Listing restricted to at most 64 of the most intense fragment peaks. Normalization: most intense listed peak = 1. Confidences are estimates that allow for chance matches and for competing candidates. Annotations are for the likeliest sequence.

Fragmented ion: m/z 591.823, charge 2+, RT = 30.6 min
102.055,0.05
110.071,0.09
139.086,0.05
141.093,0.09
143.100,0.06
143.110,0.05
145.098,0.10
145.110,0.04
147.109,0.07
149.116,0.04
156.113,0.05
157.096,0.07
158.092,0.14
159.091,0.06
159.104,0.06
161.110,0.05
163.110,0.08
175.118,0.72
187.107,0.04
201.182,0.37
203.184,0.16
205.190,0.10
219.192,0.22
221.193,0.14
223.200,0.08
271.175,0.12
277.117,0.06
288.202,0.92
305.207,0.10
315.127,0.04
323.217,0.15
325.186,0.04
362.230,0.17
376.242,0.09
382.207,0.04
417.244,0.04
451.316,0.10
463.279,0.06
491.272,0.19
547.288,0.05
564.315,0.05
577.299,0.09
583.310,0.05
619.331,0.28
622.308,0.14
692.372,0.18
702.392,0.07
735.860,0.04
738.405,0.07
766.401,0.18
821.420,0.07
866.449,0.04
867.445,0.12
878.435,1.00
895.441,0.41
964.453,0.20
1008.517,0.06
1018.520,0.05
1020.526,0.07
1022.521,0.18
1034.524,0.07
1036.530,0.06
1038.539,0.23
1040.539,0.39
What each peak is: 102.055 -> imm. E, 158.092 -> y(1)-NH3+, 175.118 -> y(1)+, 271.175 -> y(2)-NH3+, 277.117 -> int(FE), 288.202 -> y(2)+, 362.230 -> b(1)+, 417.244 -> y(3)+, 463.279 -> a(2)+, 491.272 -> b(2)+, 547.288 -> y(4)-NH3+, 564.315 -> y(4)+, 583.310 -> precursor-NH3++, 619.331 -> b(3)+, 692.372 -> y(5)+, 738.405 -> a(4)+, 766.401 -> b(4)+, 821.420 -> y(6)+, 867.445 -> a(5)+, 895.441 -> b(5)+, 1008.517 -> b(6)+
Best match: [+304.2054]-GEQFEIR, confident
Modifications: an iTRAQ 8-plex tag on the N-terminus | Molecular formula: C45[13C]7H83N14[15N]O16 | Explained intensity: 43% | Bonds covered: 6 of 6 | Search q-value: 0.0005 | Order not shown by the fragments: none

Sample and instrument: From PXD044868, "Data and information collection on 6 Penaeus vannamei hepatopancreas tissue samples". This sample is of Penaeus vannamei origin. Conditions of this sample: material: hepatopancreas; treatment: white spot syndrome virus infection; time: 12 h post infection. Digestion of the proteins employed trypsin. Acquisition was done on Q Exactive HF.